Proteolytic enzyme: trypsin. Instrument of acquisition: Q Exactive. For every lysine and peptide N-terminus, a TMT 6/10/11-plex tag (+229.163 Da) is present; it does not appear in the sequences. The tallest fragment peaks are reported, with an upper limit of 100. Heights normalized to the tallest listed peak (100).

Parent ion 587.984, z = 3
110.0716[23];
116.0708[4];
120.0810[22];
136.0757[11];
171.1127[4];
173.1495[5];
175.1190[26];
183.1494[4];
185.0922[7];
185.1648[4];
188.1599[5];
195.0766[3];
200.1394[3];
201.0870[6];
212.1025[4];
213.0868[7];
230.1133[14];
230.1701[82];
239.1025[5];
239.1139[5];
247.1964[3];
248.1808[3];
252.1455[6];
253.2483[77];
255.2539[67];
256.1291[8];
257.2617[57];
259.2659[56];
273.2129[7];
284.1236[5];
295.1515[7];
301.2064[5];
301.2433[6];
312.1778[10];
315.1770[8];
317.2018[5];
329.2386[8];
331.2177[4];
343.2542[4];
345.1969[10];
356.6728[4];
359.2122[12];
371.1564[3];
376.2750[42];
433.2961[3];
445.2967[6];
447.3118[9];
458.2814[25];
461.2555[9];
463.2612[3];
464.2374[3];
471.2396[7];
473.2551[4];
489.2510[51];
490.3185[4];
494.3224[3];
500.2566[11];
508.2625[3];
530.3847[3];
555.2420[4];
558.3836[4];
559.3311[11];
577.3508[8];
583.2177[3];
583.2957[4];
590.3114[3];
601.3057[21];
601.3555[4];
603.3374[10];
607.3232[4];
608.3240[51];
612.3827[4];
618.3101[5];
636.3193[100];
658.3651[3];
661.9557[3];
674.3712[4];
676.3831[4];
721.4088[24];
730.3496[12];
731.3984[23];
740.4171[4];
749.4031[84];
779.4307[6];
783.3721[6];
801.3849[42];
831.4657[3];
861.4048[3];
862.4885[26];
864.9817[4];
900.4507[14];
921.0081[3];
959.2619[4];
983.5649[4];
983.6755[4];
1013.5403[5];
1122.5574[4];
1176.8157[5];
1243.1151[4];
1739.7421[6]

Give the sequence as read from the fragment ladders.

The 3+ precursor at m/z 587.984 corresponds to a neutral mass of 1760.930 Da.

y ladder (C-terminus first), start = water + proton (19.018):
y1 175.1190: +156.1012 = R
y2 312.1778: +137.0588 = H
y4 500.2566: +188.0788 = possibly G + M, or S + T
y5 601.3057: +101.0491 = T
y6 730.3496: +129.0439 = E
y7 801.3849: +71.0353 = A
y8 900.4507: +99.0658 = V
y9 1013.5403: +113.0896 = L/I
Step from the final y ion to the whole peptide (MH+): 748.40 = unidentified residues

The b series goes from the N-terminus, and its starting value is a proton (1.007):
b1 345.1969: +344.1896 = D with the terminal +229.16
b3 489.2510: +144.0541 = possibly G + S
b4 636.3193: +147.0683 = F
b5 749.4031: +113.0838 = L/I
b6 862.4885: +113.0854 = L/I

These steps get as far as D{144.0541}FLLVAET{188.0788}HR, leaving the gaps open. L is written for L/I.

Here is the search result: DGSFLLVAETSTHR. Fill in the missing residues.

- GS: calculated 144.053, observed 144.0541
- ST: calculated 188.080, observed 188.0788
Total: 1760.926 Da calculated, 1760.930 Da from the precursor.

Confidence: 0.99
Matched peaks: 636.32: b4; 749.40: b5; 230.17: intact tag; 608.32: a4; 489.25: b3; 801.38: y7; 175.12: y1; 862.49: b6; 721.41: a5; 110.07: Imm-H; 731.40: b5-H2O; 120.08: Imm-F; 601.31: y5; 900.45: y8; 730.35: y6; 500.26: y4; 345.20: b1; 312.18: y2; 461.26: a3; 295.15: y2-NH3; 471.24: b3-H2O; 783.37: y7-H2O; 1013.54: y9; 618.31: b4-H2O; 317.20: a1; 473.26: y13+++; 583.30: y5-H2O; 356.67: y6-H2O++